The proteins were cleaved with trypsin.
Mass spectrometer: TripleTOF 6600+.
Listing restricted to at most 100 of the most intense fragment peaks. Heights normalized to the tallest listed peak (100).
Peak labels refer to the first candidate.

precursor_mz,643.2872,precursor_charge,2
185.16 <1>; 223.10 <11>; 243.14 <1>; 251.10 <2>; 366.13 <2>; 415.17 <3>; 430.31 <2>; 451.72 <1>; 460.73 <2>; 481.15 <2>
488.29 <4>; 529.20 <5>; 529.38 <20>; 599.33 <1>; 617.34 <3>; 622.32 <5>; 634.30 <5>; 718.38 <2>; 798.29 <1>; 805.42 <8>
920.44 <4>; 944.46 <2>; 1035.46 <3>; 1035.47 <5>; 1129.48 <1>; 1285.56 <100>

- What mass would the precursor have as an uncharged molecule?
  The expression (m/z − 1.00728) × 2 evaluates to 1284.560 Da.

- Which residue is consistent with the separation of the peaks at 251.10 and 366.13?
  The residue mass of aspartate (D) is 115.03, which matches the gap of 115.03.

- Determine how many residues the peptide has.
  Number of residues: 11.

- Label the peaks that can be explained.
  488.29,y4
617.34,y5
718.38,y6
805.42,y7
920.44,y8
460.73,y8(2+)
1035.47,y9
251.10,b2
366.13,b3
481.15,b4
798.29,b7
599.33,y5-18
451.72,y8-18(2+)
223.10,a2
1285.56,prec

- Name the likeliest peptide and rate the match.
  1) SYDDSTEGQKR 0.99

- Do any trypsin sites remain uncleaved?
  The sequence shows 1: after K10.